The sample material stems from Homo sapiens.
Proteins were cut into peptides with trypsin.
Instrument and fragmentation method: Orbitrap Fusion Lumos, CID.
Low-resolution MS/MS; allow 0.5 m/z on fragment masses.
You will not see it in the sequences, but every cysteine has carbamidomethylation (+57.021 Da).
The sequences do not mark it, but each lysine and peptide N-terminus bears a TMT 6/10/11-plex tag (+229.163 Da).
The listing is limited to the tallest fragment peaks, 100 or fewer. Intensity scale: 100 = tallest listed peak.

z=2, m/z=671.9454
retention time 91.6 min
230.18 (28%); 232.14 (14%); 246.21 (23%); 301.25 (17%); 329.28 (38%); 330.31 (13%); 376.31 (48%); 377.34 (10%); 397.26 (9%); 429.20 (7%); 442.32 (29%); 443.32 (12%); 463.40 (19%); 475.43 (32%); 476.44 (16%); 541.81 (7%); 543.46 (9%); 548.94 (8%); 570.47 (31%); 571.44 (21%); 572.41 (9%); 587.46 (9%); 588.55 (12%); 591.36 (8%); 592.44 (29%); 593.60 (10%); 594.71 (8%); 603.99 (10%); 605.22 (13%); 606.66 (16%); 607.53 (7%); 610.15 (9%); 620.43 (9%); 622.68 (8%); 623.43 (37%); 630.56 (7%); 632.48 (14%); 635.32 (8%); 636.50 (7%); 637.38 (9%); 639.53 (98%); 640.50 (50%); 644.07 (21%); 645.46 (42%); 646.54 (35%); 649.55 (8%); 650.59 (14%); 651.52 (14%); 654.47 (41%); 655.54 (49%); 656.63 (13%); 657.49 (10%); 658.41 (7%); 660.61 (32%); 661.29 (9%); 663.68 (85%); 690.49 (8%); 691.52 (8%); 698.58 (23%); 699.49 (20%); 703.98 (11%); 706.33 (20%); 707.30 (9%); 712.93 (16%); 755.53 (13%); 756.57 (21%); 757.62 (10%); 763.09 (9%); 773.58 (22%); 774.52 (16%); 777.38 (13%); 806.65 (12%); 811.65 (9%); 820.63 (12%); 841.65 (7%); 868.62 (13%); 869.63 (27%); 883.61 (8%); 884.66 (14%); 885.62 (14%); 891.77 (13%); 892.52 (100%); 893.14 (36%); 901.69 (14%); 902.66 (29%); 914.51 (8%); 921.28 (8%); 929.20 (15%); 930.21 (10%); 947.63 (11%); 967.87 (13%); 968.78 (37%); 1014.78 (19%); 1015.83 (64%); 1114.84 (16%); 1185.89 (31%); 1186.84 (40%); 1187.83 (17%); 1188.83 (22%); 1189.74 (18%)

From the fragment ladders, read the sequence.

With a charge of 2+, the precursor at m/z 671.9454 amounts to 1341.876 Da as a neutral molecule.

In the y series, reading runs from the C-terminus and begins at water plus a proton (19.018):
y1 376.31: +357.29 = K(+229.16)
y2 475.43: +99.12 = V
y3 588.55: +113.12 = L/I
y4 645.46: +56.91 = G
y5 773.58: +128.12 = Q
y6 901.69: +128.11 = Q
y7 1014.78: +113.09 = L/I
Remaining mass between the last y ion and MH+: 328.10 = V with the terminal +229.16

b series | from N-terminus | start H+ (1.007):
b1 329.28: +328.27 = V with the terminal +229.16
b2 442.32: +113.04 = L/I
b4 698.58: +256.26 = perhaps Q + Q
b5 755.53: +56.95 = G
b6 868.62: +113.09 = L/I
From the last b ion to the whole peptide (MH+ - H2O): 456.25 = a mass that would fit K(+229.16) + V

This spectrum was matched to VLQQGIVK, which has a computed mass of 1341.875 Da. The mass differences alone cannot distinguish L from I.

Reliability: 99%
Annotation:
301.25 → a1
329.28 → b1
376.31 → y1
377.34 → y1 iso1
442.32 → b2
475.43 → y2
570.47 → b3 or y3-H2O
588.55 → y3
645.46 → y4
698.58 → b4
755.53 → b5
773.58 → y5
868.62 → b6
883.61 → y6-H2O
901.69 → y6
1014.78 → y7